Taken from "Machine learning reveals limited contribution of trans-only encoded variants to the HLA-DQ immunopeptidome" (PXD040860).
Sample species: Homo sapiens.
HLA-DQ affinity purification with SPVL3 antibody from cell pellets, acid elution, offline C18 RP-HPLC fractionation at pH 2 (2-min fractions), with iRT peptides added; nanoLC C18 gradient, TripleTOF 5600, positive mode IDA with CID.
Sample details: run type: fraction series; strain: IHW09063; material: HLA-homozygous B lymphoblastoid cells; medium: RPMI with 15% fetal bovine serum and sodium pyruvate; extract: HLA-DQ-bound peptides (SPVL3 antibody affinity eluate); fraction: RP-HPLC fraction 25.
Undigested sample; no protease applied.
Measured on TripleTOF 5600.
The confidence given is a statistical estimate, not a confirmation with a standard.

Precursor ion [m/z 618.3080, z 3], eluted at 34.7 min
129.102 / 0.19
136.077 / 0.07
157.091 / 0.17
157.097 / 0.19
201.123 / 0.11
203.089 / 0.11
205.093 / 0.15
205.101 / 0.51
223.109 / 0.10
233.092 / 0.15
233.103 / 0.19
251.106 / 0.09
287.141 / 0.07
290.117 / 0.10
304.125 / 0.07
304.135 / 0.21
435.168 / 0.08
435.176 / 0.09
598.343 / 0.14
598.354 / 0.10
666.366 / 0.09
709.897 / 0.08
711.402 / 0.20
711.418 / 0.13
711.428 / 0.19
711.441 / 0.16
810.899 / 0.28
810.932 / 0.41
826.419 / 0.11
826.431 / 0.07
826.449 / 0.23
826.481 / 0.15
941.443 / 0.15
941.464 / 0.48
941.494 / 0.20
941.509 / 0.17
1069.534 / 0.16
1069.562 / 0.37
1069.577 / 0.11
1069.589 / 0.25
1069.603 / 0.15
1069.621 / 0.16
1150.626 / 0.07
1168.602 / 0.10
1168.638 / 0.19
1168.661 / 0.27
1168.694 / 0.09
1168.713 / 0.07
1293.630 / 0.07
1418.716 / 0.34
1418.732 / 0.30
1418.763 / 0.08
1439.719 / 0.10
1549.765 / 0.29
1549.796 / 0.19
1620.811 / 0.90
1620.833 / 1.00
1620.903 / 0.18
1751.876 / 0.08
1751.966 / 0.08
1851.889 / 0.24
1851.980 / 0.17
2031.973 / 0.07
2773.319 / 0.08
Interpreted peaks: y4 = 598.343; y5 = 711.418; y6 = 826.449; y7 = 941.464; y8 = 1069.562; y9 = 1168.638; y10++ = 666.366; y11 = 1418.732; y11++ = 709.897; y12 = 1549.765; y13 = 1620.811; y13++ = 810.899; y14 = 1751.876; b2 = 233.092; b3 = 304.135; b4 = 435.176; y9-H2O = 1150.626; a2 = 205.101; int(AMS) = 290.117; imm. Y = 136.077
Sequence: TMAMSYVKDDIFRIY
Est. probability: 0.99
Elemental formula: C84H129N19O24S2; Monoisotopic mass: 1851.8899 Da; Intensity explained: 39%; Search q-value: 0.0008; Protein's organism: Homo sapiens; Neutral mass: 1851.902 Da; Stretches of unproven order: F12-Y15